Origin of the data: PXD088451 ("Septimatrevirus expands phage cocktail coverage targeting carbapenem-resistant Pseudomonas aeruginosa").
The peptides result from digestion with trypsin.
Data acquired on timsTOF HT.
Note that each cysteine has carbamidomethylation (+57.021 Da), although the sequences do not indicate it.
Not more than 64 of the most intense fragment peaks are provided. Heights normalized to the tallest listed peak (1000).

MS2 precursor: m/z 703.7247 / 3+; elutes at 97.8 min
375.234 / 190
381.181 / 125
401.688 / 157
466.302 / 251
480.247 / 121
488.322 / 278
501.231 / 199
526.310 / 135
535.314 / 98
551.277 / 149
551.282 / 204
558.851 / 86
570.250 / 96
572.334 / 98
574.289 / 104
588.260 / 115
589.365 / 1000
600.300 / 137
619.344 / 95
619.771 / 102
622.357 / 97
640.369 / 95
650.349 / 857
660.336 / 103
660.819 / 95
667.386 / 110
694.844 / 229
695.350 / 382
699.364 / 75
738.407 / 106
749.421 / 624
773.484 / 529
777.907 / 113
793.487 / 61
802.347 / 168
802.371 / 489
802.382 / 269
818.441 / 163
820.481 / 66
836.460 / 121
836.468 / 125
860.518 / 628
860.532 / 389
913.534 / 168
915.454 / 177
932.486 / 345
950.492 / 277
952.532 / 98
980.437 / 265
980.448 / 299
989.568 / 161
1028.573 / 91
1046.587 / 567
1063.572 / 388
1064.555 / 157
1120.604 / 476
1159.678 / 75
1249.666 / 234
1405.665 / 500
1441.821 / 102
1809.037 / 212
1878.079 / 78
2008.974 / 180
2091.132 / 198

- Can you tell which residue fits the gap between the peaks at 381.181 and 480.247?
  The match is valine (V): gap 99.066, residue mass 99.068.

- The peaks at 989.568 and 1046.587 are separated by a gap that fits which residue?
  With a residue mass of 57.021, glycine (G) matches the gap of 57.019.

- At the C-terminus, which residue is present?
  R = arginine.

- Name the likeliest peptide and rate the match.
  DPAPVAVVSNLGESAITLSLR (confidence 99%)

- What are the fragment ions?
  375.234 (y3+), 381.181 (b4+), 466.302 (internal PVAVV), 480.247 (b5+), 488.322 (y4+), 551.282 (b6+), 572.334 (y5-NH3+), 589.365 (y5+), 622.357 (a7+), 650.349 (b7+), 749.421 (b8+), 773.484 (y7+), 818.441 (b9-H2O+), 836.460 (b9+), 860.518 (y8+), 913.534 (y18++), 932.486 (b10-H2O+), 950.492 (b10+), 989.568 (y9+), 1028.573 (y10-H2O+), 1046.587 (y10+), 1063.572 (b11+), 1120.604 (b12+), 1159.678 (y11+), 1249.666 (b13+), 1441.821 (y14-H2O+), 1809.037 (y18-NH3+)